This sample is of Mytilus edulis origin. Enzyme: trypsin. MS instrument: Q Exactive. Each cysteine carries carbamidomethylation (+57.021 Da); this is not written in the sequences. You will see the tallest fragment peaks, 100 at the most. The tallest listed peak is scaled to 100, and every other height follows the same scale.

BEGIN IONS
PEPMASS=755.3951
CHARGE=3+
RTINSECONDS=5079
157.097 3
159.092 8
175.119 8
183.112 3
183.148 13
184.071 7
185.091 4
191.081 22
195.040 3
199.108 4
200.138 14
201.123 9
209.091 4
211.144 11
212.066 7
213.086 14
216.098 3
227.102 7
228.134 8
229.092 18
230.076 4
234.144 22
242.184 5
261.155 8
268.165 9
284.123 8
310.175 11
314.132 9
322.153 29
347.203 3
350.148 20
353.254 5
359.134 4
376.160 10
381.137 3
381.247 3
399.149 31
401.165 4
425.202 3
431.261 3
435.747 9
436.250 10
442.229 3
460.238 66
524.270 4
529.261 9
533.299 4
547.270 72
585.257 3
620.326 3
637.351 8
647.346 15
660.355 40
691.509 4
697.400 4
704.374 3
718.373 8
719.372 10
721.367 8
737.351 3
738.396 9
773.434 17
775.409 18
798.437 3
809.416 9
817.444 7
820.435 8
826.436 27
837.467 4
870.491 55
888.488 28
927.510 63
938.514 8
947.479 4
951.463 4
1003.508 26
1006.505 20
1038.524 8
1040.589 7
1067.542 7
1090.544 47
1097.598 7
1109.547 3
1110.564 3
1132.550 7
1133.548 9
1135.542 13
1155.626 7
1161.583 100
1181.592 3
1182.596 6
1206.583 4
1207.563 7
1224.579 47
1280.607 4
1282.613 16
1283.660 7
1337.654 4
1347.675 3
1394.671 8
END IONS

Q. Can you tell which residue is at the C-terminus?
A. K = lysine.

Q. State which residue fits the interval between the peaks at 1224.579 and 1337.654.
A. The separation is 113.075, consistent with leucine or isoleucine (L/I) at residue mass 113.084.

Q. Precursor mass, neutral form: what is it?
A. The expression (m/z − 1.00728) × 3 evaluates to 2263.163 Da.

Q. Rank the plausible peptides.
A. LKVNAGNEPDADIGPLISPESK [0.99]

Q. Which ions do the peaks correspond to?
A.
* 157.097 = int(SP-CO)
* 183.112 = int(IS-H2O)
* 183.148 = int(PL-CO)
* 185.091 = int(SP)
* 199.108 = int(EP-CO)
* 201.123 = int(IS)
* 209.091 = int(EP-H2O)
* 211.144 = int(PL)
* 213.086 = int(PD)
* 227.102 = int(EP)
* 234.144 = y(2)+
* 242.184 = b(2)+
* 268.165 = int(IGP)
* 284.123 = int(PDA)
* 314.132 = int(SPE)
* 381.247 = int(IGPL)
* 399.149 = int(PDAD)
* 401.165 = int(SPES)
* 435.747 = y(8)++
* 436.250 = y(8)++ iso1
* 442.229 = y(4)-H2O+
* 460.238 = y(4)+
* 529.261 = y(5)-H2O+
* 547.270 = y(5)+
* 637.351 = int(PLISPE)
* 660.355 = y(6)+
* 697.400 = b(7)+
* 773.434 = y(7)+
* 798.437 = a(8)+
* 809.416 = b(8)-NH3+
* 826.436 = b(8)+
* 870.491 = y(8)+
* 927.510 = y(9)+
* 1038.524 = b(10)+
* 1040.589 = y(10)+
* 1067.542 = y(21)-NH3++
* 1109.547 = b(11)+
* 1155.626 = y(11)+
* 1206.583 = b(12)-H2O+
* 1207.563 = b(12)-NH3+
* 1224.579 = b(12)+
* 1337.654 = b(13)+
* 1394.671 = b(14)+
Probable second peptide in the scan: YWASDLQNSVATR (2+, m/z 755.87): y(1)+ 175.119, y(3)+ 347.203, b(2)+ 350.148, y(5)+ 533.299, y(6)+ 647.346, y(8)+ 888.488, y(9)+ 1003.508, y(10)+ 1090.544, y(11)+ 1161.583